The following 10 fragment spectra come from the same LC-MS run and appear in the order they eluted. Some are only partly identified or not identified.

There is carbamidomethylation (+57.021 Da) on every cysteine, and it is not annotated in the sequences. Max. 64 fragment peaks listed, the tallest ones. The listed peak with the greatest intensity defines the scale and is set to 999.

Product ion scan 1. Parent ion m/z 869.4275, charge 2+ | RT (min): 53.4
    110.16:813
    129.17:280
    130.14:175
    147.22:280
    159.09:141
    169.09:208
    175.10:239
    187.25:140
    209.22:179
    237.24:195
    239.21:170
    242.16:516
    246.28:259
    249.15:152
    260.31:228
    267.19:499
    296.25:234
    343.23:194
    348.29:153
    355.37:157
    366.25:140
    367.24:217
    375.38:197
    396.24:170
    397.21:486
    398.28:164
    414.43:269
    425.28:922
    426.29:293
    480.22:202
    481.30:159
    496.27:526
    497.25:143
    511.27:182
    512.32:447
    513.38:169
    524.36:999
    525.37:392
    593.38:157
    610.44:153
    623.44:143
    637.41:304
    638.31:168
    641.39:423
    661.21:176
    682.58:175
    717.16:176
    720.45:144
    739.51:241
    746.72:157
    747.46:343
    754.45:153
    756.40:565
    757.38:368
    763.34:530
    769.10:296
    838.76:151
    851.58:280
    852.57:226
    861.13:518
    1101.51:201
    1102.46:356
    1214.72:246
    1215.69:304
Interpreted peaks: y1 +K (147.22); y2 +V (246.28); y3 +E (375.38); y4 +H (512.32); y5 +E (641.39); y6 +N[Deamidated] (756.40); y9 +TML (1101.51); y10 +L (1214.72); b2 +SA (159.09); b4 +EH (425.28); b5 +V (524.36); b6 +L (637.41); b12^2+ (682.58); y1-H2O (129.17); y5-H2O (623.44); b7-H2O (720.45); a3 (260.31); b8-H2O or y7-H2O (851.58); immonium H (110.16); b4 iso1 (426.29); y4 iso1 (513.38); b5 iso1 (525.37); b6 iso1 (638.31)
Likeliest peptide: SAEHVLTMLN[Deamidated]EHEVK, high
Monoisotopic mass: 1736.8403 Da; Share of listed intensity explained: 44%; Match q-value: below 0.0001; Measured neutral mass: 1736.840 Da

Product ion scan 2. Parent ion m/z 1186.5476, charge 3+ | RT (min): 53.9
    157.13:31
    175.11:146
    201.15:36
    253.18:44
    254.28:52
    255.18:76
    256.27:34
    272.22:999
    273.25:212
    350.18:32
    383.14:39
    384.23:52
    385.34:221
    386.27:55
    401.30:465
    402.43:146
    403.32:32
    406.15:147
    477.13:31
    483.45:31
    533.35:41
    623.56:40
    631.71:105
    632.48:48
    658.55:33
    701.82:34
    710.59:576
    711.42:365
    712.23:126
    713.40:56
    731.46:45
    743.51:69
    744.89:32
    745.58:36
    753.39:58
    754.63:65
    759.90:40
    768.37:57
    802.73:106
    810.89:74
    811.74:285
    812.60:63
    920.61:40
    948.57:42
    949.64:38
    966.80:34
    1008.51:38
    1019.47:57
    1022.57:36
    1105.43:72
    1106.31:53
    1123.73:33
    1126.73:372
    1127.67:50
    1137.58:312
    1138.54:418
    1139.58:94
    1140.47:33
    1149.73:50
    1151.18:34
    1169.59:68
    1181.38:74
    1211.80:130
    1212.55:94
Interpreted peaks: y1 +R (175.11); y2 +P (272.22); y3 +E (401.30); y8^2+ (483.45); y11^2+ +PQA (631.71); y13^2+ +GT (710.59); y15^2+ +SN[Deamidated] (811.74); b3 +EVR (385.34); b9 (1022.57); b10 +D (1137.58); b15^2+ (810.89); y1-H2O (157.13); y2-H2O (254.28); y2-NH3 (255.18); y3-NH3 (384.23); y8-NH3 (948.57); b3 iso1 (386.27); y3 iso1 (402.43)
Likeliest peptide: EVRPPAGWEDPNGTNNSDSN[Deamidated]GTPQAPRPVDEPR, very low
Measured neutral mass: 3556.621 Da

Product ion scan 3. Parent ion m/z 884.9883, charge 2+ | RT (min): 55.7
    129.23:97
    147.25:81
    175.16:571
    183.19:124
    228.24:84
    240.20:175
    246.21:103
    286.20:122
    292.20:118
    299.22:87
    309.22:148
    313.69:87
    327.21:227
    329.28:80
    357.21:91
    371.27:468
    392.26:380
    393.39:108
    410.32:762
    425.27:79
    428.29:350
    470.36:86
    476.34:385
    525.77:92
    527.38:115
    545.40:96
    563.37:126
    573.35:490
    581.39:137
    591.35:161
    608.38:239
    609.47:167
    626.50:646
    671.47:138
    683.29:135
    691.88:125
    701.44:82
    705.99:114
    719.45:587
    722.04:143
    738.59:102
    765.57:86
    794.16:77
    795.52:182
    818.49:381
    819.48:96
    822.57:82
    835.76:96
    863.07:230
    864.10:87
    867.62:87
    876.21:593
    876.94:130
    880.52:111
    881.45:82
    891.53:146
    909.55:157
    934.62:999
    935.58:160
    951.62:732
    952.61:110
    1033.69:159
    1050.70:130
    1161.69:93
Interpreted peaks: y1 +R (175.16); y3 +PV (371.27); y4 +R (527.38); y5 +V (626.50); y8 +PVE (951.62); y8^2+ (476.34); y9 +V (1050.70); y11^2+ +YQ (671.47); y12^2+ +T (722.04); y13^2+ +S (765.57); y14^2+ +G (794.16); y15^2+ +G (822.57); b2 +[Delta:H(2)C(2)]-VG (183.19); b3 +G (240.20); b4 +S (327.21); b5 +T (428.29); b6 +Y (591.35); b7 +Q (719.45); b8 +V (818.49); y5-H2O (608.38); y8-NH3 (934.62); y9-NH3 (1033.69); y10-NH3 (1161.69); b4-H2O (309.22); b5-H2O (410.32); b6-H2O (573.35); b7-H2O (701.44); a4 (299.22); a6 (563.37); parent-H2O^2+ (876.21); b8 iso1 (819.48); y8-NH3 iso1 (935.58); y8 iso1 (952.61)
Likeliest peptide: [Delta:H(2)C(2)]-VGGSTYQVPVEVRPVR, fairly high
Monoisotopic mass: 1767.9632 Da; Share of listed intensity explained: 72%; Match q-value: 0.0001; Measured neutral mass: 1767.962 Da

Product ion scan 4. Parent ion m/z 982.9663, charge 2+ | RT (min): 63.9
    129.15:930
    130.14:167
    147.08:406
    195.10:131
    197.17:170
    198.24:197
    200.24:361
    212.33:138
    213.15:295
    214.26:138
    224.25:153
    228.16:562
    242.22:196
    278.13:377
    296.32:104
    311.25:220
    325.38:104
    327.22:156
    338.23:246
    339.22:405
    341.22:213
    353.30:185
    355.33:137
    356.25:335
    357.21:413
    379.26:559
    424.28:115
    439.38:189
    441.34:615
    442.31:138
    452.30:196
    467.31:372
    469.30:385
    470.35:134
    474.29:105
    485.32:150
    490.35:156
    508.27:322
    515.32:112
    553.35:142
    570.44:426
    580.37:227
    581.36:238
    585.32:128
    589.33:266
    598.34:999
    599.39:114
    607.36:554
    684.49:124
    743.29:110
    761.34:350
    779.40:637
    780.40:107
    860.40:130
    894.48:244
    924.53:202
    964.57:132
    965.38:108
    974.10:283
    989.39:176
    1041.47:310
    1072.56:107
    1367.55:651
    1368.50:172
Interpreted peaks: y1 +K (147.08); y2 +M (278.13); y3 +T (379.26); y4 +E (508.27); y5 +V (607.36); y7 +GD (779.40); y8 +N[Deamidated] (894.48); y9 +F (1041.47); y12 +PND (1367.55); y12^2+ (684.49); b2 +KL (242.22); b3 +N (356.25); b4 +I (469.30); b5 +E (598.34); b8 +PND (924.53); y1-H2O (129.15); y5-H2O (589.33); y7-H2O (761.34); b2-H2O (224.25); b3-H2O (338.23); b3-NH3 (339.22); b4-NH3 (452.30); b5-H2O (580.37); b5-NH3 (581.36); a4 (441.34); parent-H2O^2+ (974.10); b4 iso1 (470.35); b5 iso1 (599.39); y7 iso1 (780.40); y12 iso1 (1368.50)
Likeliest peptide: KLNIEPNDFN[Deamidated]GDVETMK, high
Monoisotopic mass: 1963.9197 Da; Share of listed intensity explained: 62%; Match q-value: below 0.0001; Protein match: Uncharacterized protein (SPN3US_0029, G5DEC2); Location: 26-42; Protein's organism: Salmonella phage; Measured neutral mass: 1963.918 Da

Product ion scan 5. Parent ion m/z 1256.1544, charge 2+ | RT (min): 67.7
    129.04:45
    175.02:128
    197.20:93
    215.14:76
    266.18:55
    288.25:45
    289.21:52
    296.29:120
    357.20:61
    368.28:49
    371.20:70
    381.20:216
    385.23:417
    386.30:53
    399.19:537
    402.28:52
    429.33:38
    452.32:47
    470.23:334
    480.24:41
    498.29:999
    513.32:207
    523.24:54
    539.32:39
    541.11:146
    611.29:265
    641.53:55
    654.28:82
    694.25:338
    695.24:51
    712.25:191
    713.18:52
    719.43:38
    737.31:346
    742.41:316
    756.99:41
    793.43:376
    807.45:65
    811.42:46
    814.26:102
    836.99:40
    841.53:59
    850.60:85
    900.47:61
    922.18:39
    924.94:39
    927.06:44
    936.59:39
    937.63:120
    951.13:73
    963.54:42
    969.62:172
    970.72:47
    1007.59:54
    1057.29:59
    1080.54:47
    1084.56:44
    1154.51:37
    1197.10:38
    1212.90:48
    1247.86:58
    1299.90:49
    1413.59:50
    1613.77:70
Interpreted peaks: y1 +R (175.02); y2 +L (288.25); y3 +P (385.23); y4 +K (513.32); y5 +Q (641.53); y6 +T (742.41); y7 +V (841.53); y8 +Q (969.62); y9 +D (1084.56); y12 +NSQ (1413.59); y13^2+ +V (756.99); y14 +T (1613.77); y14^2+ (807.45); y16^2+ +VS (900.47); y17^2+ +T (951.13); y18^2+ +L (1007.59); y19^2+ +V (1057.29); b2 +VN[Ammonia-loss] (197.20); b4 +SD (399.19); b5 +V (498.29); b6 +L (611.29); b7 +T (712.25); b8 +V (811.42); y3-NH3 (368.28); b3-H2O (266.18); b4-H2O (381.20); b5-H2O (480.24); b7-H2O (694.25); b8-H2O (793.43); b11-H2O (1080.54); a4 (371.20); a5 (470.23); y3 iso1 (386.30); b7 iso1 (713.18); y8 iso1 (970.72)
Likeliest peptide: VN[Ammonia-loss]SDVLTVSTVNSQDQVTQKPLR, medium
Measured neutral mass: 2510.294 Da

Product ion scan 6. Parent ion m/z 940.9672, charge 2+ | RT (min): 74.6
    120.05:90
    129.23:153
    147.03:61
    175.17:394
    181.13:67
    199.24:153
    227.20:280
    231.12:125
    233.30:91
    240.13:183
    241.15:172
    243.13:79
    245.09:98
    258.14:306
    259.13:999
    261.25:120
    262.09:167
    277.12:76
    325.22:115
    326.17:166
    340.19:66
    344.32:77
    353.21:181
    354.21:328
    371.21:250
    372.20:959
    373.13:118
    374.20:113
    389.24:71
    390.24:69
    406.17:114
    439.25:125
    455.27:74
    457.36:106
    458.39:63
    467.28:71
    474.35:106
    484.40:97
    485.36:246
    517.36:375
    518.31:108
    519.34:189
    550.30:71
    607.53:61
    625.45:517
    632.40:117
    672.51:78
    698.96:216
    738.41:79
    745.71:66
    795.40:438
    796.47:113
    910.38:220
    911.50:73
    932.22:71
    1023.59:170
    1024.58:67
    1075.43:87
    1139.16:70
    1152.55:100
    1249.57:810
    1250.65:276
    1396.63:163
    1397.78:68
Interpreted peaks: y1 +R (175.17); y3 +VD (389.24); y4 +K (517.36); y6 +YD (795.40); y7 +D (910.38); y8 +I (1023.59); y9 +E (1152.55); y10^2+ +P (625.45); y11 +F (1396.63); y11^2+ (698.96); b2 +EQ[Deamidated] (259.13); b3 +I (372.20); b4 +I (485.36); y3-H2O (371.21); b3-H2O (354.21); b4-H2O (467.28); a2 (231.12); a3 (344.32); a4 (457.36); y5 or b5 (632.40); y10 or b10 (1249.57); parent-H2O^2+ (932.22); immonium F (120.05); b3 iso1 (373.13); y4 iso1 (518.31); y6 iso1 (796.47); y7 iso1 (911.50); y8 iso1 (1024.58); y11 iso1 (1397.78)
Likeliest peptide: EQ[Deamidated]IIFPEIDYDKVDR, medium
Measured neutral mass: 1879.920 Da

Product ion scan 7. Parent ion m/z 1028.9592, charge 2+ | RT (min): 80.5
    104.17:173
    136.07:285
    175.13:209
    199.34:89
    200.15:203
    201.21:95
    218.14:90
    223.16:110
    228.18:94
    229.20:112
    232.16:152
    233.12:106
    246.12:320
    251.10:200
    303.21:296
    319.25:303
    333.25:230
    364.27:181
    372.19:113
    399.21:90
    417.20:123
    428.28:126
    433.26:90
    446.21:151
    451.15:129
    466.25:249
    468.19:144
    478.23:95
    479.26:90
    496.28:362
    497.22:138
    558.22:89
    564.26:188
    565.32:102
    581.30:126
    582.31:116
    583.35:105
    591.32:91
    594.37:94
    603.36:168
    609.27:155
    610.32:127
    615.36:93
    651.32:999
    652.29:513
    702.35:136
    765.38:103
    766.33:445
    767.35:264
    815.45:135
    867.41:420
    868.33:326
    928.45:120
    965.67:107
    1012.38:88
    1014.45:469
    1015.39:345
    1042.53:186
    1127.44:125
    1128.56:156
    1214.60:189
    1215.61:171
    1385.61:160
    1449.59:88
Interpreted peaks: y1 +R (175.13); y2 +G (232.16); y3 +S (319.25); y4 +F (466.25); y5 +Q (594.37); y6 +G (651.32); y7 +N[Deamidated] (766.33); y8 +T (867.41); y9 +F (1014.45); y10 +L (1127.44); y10^2+ (564.26); y11 +S (1214.60); b2 +YS (251.10); b4 +MN (496.28); b5 +I (609.27); b4-H2O (478.23); b5-H2O (591.32); a2 (223.16); a4 (468.19); a5 (581.30); a7 (815.45); immonium M (104.17); b4 iso1 (497.22); y6 iso1 (652.29); y7 iso1 (767.35); y9 iso1 (1015.39); y11 iso1 (1215.61)
Likeliest peptide: YSMNISM[Oxidation]SLFTN[Deamidated]GQFSGR, fairly high
Monoisotopic mass: 2055.9030 Da; Share of listed intensity explained: 57%; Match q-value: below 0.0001; Protein match: Putative major capsid protein (SPN3US_0075, G5DEG8); Location: 376-393; Protein's organism: Salmonella phage; Measured neutral mass: 2055.904 Da

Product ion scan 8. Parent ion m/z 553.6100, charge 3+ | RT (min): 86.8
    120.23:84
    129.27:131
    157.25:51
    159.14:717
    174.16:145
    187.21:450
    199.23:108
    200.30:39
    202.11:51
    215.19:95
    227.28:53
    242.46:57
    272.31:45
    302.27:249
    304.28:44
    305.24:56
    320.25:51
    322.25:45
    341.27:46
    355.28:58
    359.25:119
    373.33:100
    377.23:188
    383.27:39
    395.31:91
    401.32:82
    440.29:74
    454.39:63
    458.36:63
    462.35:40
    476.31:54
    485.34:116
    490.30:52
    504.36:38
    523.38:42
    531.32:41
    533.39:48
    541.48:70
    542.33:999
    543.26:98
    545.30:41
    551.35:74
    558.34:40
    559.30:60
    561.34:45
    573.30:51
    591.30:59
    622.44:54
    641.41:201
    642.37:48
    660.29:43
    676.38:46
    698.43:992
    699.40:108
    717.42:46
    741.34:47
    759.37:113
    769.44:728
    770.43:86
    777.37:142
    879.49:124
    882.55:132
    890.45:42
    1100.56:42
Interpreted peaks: y2 +RF (322.25); y3 +Y (485.34); y4 +G (542.33); y5 +V (641.41); y6 +G (698.43); y7 +A (769.44); y8 +I (882.55); y9 +W[Dioxidation] (1100.56); b2 +SV (187.21); b3 +D (302.27); b4 +V (401.32); b5 +G (458.36); b6 +T (559.30); b7 +W[Dioxidation] (777.37); b8 +I (890.45); y2-H2O (304.28); y2-NH3 (305.24); b4-H2O (383.27); b5-H2O (440.29); b7-H2O (759.37); a2 (159.14); a6 (531.32); immonium F (120.23); y4 iso1 (543.26); y5 iso1 (642.37); y6 iso1 (699.40); y7 iso1 (770.43)
Likeliest peptide: SVDVGTW[Dioxidation]IAGVGYRF, fairly high
Monoisotopic mass: 1657.8100 Da; Share of listed intensity explained: 70%; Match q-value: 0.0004; Measured neutral mass: 1657.808 Da

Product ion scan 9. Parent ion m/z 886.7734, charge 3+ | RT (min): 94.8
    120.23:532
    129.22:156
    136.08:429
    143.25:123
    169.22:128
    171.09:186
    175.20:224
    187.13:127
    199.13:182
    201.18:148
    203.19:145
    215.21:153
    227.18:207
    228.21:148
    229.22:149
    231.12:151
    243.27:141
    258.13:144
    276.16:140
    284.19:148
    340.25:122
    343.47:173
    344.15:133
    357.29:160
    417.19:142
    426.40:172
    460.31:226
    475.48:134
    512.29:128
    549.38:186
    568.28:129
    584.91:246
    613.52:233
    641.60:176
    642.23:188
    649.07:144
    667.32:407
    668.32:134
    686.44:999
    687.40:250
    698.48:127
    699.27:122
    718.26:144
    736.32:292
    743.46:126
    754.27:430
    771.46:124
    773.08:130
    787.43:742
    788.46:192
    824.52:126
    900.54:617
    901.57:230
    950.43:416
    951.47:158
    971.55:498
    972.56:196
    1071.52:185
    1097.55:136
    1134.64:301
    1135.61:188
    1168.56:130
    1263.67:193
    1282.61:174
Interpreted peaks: y1 +R (175.20); y2 +T (276.16); y4 +IA (460.31); y6 +PE (686.44); y7 +T (787.43); y8 +I (900.54); y9 +A (971.55); y10 +Y (1134.64); y11 +E (1263.67); b5 (568.28); b6 +V (667.32); b7 +S (754.27); b8^2+ +P (426.40); b9 +V (950.43); b10 +F (1097.55); b10^2+ (549.38); b11 +A (1168.56); b11^2+ (584.91); b12^2+ +G (613.52); b13 +G (1282.61); b14^2+ +I (698.48); y2-H2O (258.13); b7-H2O (736.32); immonium F (120.23); immonium Y (136.08); b6 iso1 (668.32); y6 iso1 (687.40); y7 iso1 (788.46); y8 iso1 (901.57); b9 iso1 (951.47); y9 iso1 (972.56); y10 iso1 (1135.61)
Likeliest peptide: [Acetyl]-DHDTGVSPVFAGGIEYAITPEIATR, low
Measured neutral mass: 2657.298 Da

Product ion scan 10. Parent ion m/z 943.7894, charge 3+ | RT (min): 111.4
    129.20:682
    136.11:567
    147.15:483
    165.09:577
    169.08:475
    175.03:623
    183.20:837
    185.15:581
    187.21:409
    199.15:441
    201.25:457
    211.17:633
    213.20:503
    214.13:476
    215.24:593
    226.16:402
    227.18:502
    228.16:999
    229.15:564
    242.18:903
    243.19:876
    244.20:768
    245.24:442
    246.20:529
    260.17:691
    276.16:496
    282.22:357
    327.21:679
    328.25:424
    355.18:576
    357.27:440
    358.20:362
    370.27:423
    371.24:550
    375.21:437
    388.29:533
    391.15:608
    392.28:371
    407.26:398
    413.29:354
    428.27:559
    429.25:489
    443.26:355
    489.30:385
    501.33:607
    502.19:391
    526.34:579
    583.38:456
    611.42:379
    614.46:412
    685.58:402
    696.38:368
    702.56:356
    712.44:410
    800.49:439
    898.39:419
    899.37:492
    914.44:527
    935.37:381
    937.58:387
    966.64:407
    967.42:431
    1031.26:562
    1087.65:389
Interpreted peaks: y1 +K (147.15); y2 +L (260.17); y3 +Q (388.29); y4 +I (501.33); y5 +L (614.46); y6 +A (685.58); y7 +D (800.49); y12^2+ (702.56); y17^2+ (966.64); y18^2+ +E (1031.26); y19^2+ +L (1087.65); b2 +M[Oxidation]Q (276.16); b3 +D (391.15); y3-H2O (370.27); parent-H2O^3+ (937.58); immonium Y (136.11)
Likeliest peptide: M[Oxidation]QDYTLEGEEGRDMMLLDALIQLK via the M+1 peak, high
Monoisotopic mass: 2827.3442 Da; Share of listed intensity explained: 24%; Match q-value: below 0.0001; Measured neutral mass: 2828.346 Da (M+1 peak)

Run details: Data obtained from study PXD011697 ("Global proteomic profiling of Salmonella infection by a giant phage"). The biological material was derived from Salmonella phage SPN3US. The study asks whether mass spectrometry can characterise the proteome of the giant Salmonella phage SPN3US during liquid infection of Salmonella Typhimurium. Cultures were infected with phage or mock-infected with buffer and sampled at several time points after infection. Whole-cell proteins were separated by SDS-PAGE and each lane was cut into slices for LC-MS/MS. Sample details: material: cells; medium: M9CA medium with glucose. The digest was prepared with trypsin. The instrument used was Orbitrap Fusion Lumos. Fragment tolerance: 0.5 m/z.